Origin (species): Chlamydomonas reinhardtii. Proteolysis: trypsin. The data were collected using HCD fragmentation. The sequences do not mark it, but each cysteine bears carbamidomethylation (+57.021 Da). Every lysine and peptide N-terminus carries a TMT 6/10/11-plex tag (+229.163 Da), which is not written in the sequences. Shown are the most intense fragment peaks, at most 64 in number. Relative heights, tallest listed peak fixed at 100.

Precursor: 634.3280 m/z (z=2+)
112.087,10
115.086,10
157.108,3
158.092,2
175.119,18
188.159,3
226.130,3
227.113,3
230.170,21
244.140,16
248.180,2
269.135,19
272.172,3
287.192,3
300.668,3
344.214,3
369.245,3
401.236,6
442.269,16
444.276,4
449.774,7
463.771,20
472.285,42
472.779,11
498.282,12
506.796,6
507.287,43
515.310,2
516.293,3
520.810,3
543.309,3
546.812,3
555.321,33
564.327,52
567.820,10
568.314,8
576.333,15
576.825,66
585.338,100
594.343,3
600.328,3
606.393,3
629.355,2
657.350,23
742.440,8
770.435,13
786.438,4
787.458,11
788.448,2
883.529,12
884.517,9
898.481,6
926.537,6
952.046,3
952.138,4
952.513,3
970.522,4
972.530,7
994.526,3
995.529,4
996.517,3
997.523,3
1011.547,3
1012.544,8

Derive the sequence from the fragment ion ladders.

Precursor m/z 634.3280 at 2+ works out to 1266.641 Da neutral mass.

b series (read from the N-terminus; start 1.007, a proton):
b1 287.192: +286.185 = G with the terminal +229.16
b2 344.214: +57.022 = G
b3 401.236: +57.022 = G
b5 543.309: +142.073 = a mass that would fit A + A
b6 600.328: +57.019 = G
b7 657.350: +57.022 = G
b8 770.435: +113.085 = L/I
b9 926.537: +156.102 = R
Going from the last b ion to the whole peptide (MH+ minus water): 323.10 = a mass that would fit C(+57.02) + Y

Sequence with mass gaps: GGG<142.073>GGLR<323.10>. Any L could be I.

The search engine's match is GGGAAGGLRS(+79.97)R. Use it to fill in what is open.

142.073: AA, 142.074 by calculation
323.10: S(+79.97)R, 323.099 by calculation
Whole peptide: calculated 1266.640 Da, measured 1266.641.

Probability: 0.99
Peak identities: Imm-R-NH3 (112.09) | y1-H2O (157.11) | y1-NH3 (158.09) | y1 (175.12) | whole tag (230.17) | y2-H3PO4 (244.14) | b1 (287.19) | b2 (344.21) | b3 (401.24) | b9^2 (463.77) | b10-H3PO4^2 (498.28) | a5 (515.31) | b5 (543.31) | precursor-H3PO4^2 (585.34) | b6 (600.33) | a7 (629.36) | b7 (657.35) | a8 (742.44) | b8 (770.44) | b9 (926.54)